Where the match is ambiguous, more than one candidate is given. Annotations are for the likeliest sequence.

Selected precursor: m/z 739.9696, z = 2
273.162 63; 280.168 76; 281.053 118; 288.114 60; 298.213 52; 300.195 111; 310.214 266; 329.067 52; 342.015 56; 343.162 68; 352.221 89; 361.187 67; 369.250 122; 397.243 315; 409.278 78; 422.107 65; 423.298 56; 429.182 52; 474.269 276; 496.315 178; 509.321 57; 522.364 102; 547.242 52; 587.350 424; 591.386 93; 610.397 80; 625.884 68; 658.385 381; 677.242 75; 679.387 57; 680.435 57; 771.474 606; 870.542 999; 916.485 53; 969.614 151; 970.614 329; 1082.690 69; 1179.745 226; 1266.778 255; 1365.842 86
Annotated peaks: int(LAL) at 298.21, b3+ at 300.20, int(PLV) at 310.21, y3+ at 361.19, a4+ at 369.25, b4+ at 397.24, int(PLVV) at 409.28, y4+ at 474.27, int(PLVVL) at 522.36, y5+ at 587.35, b6-H2O+ at 591.39, y6+ at 658.39, y7+ at 771.47, y8+ at 870.54, y9+ at 969.61, y10+ at 1082.69, y11+ at 1179.75, y12+ at 1266.78, y13+ at 1365.84
Best match: LVSPLVVLALLADR
Confidence: near certain, 99%
Elemental formula: C69H123N17O18
Bond coverage: 11 of 13
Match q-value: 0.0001
Precursor neutral mass: 1477.925 Da
Order not shown by the fragments: A12-R14

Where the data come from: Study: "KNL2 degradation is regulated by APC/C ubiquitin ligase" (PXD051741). Organism: Arabidopsis thaliana. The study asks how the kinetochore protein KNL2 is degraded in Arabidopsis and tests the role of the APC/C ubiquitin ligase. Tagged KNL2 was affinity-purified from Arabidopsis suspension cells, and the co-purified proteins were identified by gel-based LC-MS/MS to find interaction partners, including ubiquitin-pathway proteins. Recorded for this sample: extract: IgG bead affinity purification, in-gel tryptic digest. Proteins were proteolysed with trypsin. Measurements were performed with maXis as the instrument.